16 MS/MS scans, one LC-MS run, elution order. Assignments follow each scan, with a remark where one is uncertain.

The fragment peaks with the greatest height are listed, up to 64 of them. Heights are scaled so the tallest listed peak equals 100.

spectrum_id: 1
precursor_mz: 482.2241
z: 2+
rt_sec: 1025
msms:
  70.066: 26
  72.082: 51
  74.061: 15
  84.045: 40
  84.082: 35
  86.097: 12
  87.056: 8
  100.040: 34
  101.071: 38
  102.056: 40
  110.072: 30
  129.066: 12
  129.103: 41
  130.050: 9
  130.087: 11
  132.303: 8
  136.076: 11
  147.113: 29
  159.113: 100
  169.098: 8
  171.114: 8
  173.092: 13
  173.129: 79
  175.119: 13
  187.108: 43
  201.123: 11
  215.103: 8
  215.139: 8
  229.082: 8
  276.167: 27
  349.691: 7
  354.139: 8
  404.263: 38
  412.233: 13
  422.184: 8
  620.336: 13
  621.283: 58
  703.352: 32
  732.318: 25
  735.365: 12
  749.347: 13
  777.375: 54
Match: [Acetyl]-GEDTDTRK [70%]; other [30%]
Peaks accounted for: 147.11: y1, 404.26: y3, 620.34: y5, 735.37: y6, 100.04: b1, 229.08: b2, 129.10: y1-H2O, 130.09: y1-NH3, 74.06: immonium T, 84.05: immonium E-H2O, 84.08: immonium K-NH3, 102.06: immonium E

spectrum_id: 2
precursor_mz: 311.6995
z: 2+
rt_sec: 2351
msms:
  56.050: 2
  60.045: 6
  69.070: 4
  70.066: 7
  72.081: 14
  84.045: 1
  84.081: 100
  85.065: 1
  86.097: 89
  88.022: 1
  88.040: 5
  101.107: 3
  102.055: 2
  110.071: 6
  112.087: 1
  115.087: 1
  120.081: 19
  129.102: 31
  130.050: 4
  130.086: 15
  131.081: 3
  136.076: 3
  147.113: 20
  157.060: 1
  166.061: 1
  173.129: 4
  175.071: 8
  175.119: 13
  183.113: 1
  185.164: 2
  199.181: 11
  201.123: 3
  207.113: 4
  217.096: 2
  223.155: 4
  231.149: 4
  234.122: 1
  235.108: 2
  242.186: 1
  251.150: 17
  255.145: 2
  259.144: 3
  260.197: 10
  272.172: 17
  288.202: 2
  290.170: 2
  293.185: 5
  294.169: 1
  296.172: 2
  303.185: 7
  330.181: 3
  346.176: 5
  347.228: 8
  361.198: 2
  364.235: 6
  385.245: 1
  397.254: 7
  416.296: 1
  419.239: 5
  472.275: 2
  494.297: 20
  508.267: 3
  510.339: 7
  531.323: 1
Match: unassigned

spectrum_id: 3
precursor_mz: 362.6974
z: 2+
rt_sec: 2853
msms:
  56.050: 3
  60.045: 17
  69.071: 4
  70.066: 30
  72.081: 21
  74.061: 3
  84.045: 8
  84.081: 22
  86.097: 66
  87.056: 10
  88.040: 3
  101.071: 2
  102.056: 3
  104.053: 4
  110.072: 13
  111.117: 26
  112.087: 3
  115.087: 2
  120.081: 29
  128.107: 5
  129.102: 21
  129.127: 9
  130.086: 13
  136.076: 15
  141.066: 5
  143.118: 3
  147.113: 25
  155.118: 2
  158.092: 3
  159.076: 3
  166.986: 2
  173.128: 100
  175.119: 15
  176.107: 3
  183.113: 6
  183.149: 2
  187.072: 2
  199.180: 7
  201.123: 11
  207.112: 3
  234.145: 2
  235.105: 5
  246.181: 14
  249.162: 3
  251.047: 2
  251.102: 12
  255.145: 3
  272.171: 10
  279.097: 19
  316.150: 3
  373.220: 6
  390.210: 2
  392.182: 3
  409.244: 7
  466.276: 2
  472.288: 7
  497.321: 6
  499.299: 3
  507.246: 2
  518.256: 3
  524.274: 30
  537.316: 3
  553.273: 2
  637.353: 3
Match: unidentified

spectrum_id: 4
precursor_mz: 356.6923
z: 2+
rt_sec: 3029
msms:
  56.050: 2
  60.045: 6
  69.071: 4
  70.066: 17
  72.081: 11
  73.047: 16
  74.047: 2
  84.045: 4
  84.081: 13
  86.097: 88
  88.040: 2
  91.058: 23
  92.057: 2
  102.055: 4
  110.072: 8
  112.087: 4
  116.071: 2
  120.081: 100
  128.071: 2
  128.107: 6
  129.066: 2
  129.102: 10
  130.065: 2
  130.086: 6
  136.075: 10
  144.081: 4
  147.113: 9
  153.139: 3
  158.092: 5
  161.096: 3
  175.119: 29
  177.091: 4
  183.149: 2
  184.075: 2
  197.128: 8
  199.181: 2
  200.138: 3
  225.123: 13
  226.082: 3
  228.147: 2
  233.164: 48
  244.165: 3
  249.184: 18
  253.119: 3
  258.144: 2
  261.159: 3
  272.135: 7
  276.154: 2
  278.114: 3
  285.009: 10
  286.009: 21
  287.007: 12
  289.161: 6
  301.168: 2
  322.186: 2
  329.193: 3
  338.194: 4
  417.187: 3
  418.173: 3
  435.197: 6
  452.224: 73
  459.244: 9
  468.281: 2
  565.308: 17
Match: not identified

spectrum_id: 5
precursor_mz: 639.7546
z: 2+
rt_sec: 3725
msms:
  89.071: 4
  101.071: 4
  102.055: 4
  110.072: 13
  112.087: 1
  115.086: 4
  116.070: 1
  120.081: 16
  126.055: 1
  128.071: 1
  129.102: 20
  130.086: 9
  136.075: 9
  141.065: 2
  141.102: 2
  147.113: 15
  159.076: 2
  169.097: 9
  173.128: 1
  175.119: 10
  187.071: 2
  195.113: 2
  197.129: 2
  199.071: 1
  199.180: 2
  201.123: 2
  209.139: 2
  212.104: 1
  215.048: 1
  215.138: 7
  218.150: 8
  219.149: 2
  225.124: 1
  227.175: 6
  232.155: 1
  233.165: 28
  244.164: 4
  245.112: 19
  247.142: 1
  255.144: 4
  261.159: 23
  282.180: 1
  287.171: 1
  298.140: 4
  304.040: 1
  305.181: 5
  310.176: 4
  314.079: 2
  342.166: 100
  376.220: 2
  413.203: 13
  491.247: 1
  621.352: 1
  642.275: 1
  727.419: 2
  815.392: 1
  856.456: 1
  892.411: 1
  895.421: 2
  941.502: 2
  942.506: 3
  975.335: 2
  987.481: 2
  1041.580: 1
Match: unknown

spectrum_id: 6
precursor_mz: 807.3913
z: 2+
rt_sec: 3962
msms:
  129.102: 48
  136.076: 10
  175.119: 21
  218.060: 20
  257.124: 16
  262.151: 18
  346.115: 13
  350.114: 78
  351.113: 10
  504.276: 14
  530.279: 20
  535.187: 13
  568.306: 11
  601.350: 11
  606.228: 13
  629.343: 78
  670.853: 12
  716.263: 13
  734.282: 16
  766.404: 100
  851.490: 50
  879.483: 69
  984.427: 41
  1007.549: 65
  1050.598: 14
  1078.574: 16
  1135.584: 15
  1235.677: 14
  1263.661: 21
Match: unassigned

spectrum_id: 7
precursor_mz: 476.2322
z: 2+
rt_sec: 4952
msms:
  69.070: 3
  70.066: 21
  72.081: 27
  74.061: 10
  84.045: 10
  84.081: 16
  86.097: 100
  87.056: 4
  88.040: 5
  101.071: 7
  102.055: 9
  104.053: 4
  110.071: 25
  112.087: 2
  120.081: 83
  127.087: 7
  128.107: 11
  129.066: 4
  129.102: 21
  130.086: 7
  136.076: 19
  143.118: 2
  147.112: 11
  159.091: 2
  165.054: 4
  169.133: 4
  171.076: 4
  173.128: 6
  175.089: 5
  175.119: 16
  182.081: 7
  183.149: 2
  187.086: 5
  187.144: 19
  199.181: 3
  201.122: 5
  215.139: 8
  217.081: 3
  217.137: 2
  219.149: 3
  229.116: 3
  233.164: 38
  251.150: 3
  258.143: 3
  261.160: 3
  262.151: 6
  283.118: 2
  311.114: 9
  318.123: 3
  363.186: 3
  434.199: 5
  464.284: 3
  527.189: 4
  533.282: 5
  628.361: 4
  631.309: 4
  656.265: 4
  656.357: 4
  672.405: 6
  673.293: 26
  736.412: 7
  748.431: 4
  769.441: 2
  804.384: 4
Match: unidentified

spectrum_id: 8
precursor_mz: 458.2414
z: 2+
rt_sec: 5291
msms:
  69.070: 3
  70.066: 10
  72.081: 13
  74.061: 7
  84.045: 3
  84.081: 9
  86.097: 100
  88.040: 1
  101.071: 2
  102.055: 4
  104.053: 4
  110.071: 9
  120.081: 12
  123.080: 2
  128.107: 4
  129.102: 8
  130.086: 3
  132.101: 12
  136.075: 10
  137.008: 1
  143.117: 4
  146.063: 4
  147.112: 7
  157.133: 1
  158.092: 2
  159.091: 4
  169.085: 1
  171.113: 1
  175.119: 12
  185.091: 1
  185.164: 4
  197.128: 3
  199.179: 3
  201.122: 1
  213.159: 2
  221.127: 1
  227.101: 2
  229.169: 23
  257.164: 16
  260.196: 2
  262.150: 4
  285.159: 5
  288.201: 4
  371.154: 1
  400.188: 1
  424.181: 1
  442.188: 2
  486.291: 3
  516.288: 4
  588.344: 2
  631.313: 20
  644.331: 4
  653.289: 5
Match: SPDAAGATIL [55%]; other [45%]
Peaks accounted for: 132.10: y1, 185.09: b2, 371.15: b4, 442.19: b5, 424.18: b5-H2O, 653.29: b8-H2O, 70.07: immonium P, 74.06: immonium T, 86.10: immonium L/I, 88.04: immonium D

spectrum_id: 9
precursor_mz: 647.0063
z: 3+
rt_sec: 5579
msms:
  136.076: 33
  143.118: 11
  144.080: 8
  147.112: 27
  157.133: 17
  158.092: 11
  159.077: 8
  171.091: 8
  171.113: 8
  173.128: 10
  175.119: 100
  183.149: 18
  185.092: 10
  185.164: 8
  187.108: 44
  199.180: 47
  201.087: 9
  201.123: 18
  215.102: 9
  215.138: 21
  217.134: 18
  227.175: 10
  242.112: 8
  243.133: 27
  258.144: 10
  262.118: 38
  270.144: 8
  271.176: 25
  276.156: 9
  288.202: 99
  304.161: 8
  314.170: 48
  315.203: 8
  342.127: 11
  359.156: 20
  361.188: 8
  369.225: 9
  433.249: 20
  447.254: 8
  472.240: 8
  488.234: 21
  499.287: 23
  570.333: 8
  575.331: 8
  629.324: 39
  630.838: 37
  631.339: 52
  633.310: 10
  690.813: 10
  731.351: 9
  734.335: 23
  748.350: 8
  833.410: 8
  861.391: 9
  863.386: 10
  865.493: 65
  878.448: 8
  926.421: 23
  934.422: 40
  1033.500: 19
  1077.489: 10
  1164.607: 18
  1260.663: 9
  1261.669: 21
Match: unidentified

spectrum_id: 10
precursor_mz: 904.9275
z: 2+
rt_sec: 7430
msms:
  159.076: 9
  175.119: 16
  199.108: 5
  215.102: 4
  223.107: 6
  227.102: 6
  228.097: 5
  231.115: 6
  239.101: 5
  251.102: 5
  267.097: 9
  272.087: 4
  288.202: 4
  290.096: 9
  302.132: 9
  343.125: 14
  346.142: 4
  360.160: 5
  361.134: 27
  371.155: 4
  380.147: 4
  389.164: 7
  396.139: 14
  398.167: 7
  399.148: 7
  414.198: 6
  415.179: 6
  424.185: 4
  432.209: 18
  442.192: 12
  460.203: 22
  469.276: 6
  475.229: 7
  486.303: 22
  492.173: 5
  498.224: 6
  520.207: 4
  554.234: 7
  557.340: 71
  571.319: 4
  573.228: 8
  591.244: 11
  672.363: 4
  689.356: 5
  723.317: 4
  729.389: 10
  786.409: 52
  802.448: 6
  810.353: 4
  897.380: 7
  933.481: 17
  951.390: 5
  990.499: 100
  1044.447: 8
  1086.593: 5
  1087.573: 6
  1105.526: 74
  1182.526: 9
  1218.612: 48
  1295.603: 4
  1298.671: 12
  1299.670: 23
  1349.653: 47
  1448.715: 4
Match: unidentified

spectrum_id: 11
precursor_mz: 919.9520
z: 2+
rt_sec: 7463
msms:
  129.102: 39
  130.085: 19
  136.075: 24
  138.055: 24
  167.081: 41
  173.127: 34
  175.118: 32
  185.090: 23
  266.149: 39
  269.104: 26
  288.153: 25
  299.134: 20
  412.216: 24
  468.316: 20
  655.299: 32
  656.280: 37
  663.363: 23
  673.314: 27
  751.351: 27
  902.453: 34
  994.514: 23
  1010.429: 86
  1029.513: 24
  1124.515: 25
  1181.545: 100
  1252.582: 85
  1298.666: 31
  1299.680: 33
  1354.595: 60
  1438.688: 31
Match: no peptide assigned

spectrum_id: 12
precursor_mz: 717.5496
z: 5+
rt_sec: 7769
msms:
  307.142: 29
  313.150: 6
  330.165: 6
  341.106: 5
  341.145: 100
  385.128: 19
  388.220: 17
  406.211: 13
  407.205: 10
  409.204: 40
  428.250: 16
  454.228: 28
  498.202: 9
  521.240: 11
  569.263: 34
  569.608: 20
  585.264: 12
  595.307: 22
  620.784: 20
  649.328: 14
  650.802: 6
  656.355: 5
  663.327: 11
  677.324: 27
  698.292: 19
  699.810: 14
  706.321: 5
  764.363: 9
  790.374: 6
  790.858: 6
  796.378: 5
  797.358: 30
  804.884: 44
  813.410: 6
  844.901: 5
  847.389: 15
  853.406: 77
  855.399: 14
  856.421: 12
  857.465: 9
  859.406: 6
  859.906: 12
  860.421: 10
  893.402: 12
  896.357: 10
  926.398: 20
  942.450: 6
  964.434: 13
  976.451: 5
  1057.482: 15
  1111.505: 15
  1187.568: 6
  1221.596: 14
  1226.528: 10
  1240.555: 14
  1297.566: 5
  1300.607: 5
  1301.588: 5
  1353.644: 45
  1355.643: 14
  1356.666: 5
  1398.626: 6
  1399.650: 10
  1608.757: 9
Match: unidentified

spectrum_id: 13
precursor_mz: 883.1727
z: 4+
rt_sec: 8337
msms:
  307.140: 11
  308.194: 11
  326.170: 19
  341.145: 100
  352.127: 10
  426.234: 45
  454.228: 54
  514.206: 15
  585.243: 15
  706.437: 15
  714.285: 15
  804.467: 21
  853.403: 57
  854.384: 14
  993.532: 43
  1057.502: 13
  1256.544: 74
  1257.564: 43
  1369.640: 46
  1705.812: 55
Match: no reliable match

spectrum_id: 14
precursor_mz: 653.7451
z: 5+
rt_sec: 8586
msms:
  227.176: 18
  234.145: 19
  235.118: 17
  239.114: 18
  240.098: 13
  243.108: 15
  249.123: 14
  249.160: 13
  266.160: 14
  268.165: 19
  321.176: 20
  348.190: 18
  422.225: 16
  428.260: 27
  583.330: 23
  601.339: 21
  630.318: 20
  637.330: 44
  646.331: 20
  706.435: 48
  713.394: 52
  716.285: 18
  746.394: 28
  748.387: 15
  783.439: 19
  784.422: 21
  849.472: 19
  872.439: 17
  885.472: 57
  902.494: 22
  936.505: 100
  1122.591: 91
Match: MATLLAYLGPPEHKPVADTHWSSLNLTSSK [90%]
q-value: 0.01
Protein match: Neurofibromin (Nf1, Q04690)
Peaks accounted for: 234.15: y2, 321.18: y3, 422.23: y4, 849.47: y8, 936.51: y9, 1122.59: y10, 630.32: y11(2+), 601.34: b6, 583.33: b6-H2O, 746.39: b7-H2O, 227.18: int(LL), 239.11: int(TH), 266.16: int(HK), 268.17: int(LGP), 348.19: int(LAY)

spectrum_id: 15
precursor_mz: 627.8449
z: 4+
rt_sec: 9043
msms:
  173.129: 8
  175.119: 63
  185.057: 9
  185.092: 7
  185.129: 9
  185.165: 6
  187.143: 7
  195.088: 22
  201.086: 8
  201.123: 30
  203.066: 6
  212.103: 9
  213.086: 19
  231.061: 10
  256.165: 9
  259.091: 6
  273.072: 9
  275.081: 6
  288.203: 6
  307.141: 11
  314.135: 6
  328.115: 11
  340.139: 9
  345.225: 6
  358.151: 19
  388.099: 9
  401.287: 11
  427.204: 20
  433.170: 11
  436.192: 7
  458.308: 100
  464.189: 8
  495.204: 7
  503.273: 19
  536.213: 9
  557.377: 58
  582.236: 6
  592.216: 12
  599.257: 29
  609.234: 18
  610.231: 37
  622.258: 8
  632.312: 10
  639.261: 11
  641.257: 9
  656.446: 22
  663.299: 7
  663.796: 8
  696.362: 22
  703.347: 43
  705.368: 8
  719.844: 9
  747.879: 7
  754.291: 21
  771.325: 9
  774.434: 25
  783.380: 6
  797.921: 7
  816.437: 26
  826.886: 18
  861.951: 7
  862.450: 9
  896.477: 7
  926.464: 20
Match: not identified

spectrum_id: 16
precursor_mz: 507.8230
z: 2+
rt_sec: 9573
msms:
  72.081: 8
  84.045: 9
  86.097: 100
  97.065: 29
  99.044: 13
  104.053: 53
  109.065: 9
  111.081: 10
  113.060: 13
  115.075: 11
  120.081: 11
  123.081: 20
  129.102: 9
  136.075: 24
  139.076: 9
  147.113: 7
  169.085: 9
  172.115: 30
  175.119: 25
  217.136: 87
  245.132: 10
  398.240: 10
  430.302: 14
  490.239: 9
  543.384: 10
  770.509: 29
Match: MLNLLGILK [80%]; other [20%]
Peaks accounted for: 147.11: y1, 430.30: y4, 543.38: y5, 770.51: y7, 245.13: b2, 129.10: y1-H2O, 217.14: a2, 398.24: int(NLLG), 86.10: immonium L/I, 104.05: immonium M

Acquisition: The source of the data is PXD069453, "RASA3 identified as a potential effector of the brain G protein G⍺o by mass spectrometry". Organism: Mus musculus. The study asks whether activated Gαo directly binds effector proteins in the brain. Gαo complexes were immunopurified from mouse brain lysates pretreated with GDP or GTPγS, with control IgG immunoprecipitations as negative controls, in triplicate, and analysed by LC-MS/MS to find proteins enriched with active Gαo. Peptides were generated by digestion with trypsin. Data were collected on Q Exactive Plus.